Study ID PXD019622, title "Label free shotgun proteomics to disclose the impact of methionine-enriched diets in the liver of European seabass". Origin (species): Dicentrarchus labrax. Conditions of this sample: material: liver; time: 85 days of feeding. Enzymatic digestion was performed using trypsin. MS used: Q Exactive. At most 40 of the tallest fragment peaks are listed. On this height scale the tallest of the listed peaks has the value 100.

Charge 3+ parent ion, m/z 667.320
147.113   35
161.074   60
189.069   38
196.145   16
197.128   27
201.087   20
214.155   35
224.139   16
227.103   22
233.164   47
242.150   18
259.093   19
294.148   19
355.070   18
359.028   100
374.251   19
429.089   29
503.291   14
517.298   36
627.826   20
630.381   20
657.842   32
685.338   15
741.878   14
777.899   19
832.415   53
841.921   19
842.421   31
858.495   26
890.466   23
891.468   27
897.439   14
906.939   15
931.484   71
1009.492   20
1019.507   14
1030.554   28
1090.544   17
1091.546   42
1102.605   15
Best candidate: GMEEAIDSHVVAEEEARK (prob. 99%)
Modifications: none
Chemical formula: C82H134N24O32S
Calculated monoisotopic mass: 1998.9317 Da
Share of listed intensity explained: 38%
Cleavages seen: 11 of 17
Source protein: MICOS complex subunit MIC60 (immt, A0A8C4DWH4)
Location: 560-577
Measured neutral mass: 1998.938 Da
Marked peaks: y1 147.113, y3 374.251, y4 503.291, y7 832.415, y8 931.484, y9 1030.554, y11^2 627.826, y12^2 685.338, y13^2 741.878, y15^2 841.921, b2 189.069, y16-H2O^2 897.439, a2 161.074, y15^2 isotope 842.421